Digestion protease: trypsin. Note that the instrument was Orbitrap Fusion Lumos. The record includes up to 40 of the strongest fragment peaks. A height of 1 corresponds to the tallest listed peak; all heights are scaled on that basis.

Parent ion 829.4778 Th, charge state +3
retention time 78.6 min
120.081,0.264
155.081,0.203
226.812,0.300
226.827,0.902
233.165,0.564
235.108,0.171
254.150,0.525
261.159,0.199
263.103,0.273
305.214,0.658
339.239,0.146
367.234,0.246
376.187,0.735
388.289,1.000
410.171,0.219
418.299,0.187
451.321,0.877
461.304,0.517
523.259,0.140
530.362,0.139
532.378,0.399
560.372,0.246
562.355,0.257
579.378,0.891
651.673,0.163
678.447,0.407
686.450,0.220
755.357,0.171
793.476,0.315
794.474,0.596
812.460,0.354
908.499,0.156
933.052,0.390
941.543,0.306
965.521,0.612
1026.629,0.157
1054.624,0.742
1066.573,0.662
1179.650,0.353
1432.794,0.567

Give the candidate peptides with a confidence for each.
IFDFVK(tmtpro)PGVITGDDVQK(tmtpro)
Certainty: 99%

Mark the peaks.
579.378 = y2 | 451.321 = y1 | 1054.624 = b6 | 376.187 = b3 | 1066.573 = y7 | 305.214 = whole tag | 965.521 = y6 | 794.474 = int. DFVK(tmtpro) | 1432.794 = y11 | 233.165 = a2 | 254.150 = int. PGV | 678.447 = y3 | 532.378 = int. VK(tmtpro) | 933.052 = y12++ | 1179.650 = y8 | 793.476 = y4 | 263.103 = int. FD | 120.081 = Imm-F | 562.355 = y2-NH3 | 367.234 = int. PGVI | 686.450 = int. VK(tmtpro)PG | 410.171 = int. FDF | 155.081 = int. PG | 261.159 = b2 | 235.108 = int. FD-CO | 1026.629 = a6 | 908.499 = y5 | 523.259 = b4 | 530.362 = int. K(tmtpro)P

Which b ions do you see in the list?
b2, b3, b4 and b6.

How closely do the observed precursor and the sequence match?
The calculated m/z is 829.4765, so the error is +1.5 ppm.